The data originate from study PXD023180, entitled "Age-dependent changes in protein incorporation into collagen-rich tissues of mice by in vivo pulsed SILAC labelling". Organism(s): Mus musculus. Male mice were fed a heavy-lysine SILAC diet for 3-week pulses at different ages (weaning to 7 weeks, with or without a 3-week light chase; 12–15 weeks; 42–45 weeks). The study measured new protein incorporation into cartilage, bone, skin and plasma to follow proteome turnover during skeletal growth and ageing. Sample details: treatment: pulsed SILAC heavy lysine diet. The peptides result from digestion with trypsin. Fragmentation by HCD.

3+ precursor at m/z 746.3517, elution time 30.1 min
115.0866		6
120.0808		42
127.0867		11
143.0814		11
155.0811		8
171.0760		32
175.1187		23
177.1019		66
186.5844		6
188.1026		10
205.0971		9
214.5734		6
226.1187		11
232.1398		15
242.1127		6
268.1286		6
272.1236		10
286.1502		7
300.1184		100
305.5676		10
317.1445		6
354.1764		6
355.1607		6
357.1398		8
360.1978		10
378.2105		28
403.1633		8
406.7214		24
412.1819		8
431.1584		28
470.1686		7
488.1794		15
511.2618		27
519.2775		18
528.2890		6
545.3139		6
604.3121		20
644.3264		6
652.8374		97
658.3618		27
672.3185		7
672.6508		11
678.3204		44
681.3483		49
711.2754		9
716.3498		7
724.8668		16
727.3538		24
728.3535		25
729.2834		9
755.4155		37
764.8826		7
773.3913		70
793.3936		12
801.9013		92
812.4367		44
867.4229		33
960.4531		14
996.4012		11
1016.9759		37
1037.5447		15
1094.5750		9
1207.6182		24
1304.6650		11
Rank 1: GFP[Oxidation]GEMGPSGPP[Oxidation]GPQGPP[Oxidation]GKQGR (prob. 90%)
PTMs: oxidation on P3, oxidation on P12 and oxidation on P18
Explained intensity: 84%
Order not shown by the fragments: G1-F2, G4-E5, P14-Q15, G19-K20
Matched peaks:
  120.0808 immonium F
  127.0867 int. GP-CO
  143.0814 int. P[Oxidation]G-CO
  155.0811 int. GP
  171.0760 int. P[Oxidation]G
  175.1187 y1
  177.1019 a2
  205.0971 b2
  226.1187 int. PQ
  232.1398 y2
  242.1127 int. GPS
  268.1286 int. GPP[Oxidation]
  300.1184 int. P[Oxidation]GE
  355.1607 int. SGPP[Oxidation]
  360.1978 y3
  378.2105 y7++
  406.7214 y8++
  431.1584 int. P[Oxidation]GEM
  488.1794 int. P[Oxidation]GEMG
  519.2775 y10++
  528.2890 y5-NH3
  545.3139 y5
  604.3121 y12++
  644.3264 y13-NH3++
  652.8374 y13++
  658.3618 y6
  678.3204 y21+++
  681.3483 y14++
  716.3498 y15-NH3++
  724.8668 y15++
  755.4155 y7
  764.8826 y16-NH3++
  773.3913 y16++
  793.3936 y17-NH3++
  801.9013 y17++
  812.4367 y8
  867.4229 y18++
  960.4531 y20++
  1016.9759 y21++
  1037.5447 y10
  1094.5750 y11
  1207.6182 y12
  1304.6650 y13